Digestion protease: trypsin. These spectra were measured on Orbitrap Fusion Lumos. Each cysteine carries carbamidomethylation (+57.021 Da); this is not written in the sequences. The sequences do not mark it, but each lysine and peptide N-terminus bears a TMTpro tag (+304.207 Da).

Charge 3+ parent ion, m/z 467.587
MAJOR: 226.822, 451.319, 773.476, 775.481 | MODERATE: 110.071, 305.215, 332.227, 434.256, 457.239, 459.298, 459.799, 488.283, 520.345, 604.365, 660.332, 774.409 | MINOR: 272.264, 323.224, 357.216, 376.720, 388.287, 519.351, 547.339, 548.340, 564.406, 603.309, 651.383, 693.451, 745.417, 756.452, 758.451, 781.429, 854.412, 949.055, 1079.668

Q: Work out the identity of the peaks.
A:
m/z 488.283: y(4)
m/z 603.309: y(5) +N[Deamidated]
m/z 660.332: y(6) +G
m/z 854.412: y(8) +GH
m/z 434.256: b(1) +E
m/z 547.339: b(2) +I
m/z 604.365: b(3) +G
m/z 457.239: b(6) 2+ +HGN[Deamidated]
m/z 519.351: a(2)
m/z 110.071: imm. H
m/z 305.215: tag ion

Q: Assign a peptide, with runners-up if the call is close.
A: EIGHGN[Deamidated]LAER
Est. probability: 0.99

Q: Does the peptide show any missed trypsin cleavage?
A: No missed sites.

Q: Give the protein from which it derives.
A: Polyribonucleotide nucleotidyltransferase (pnp, Q6MMS2), residues 403 to 412.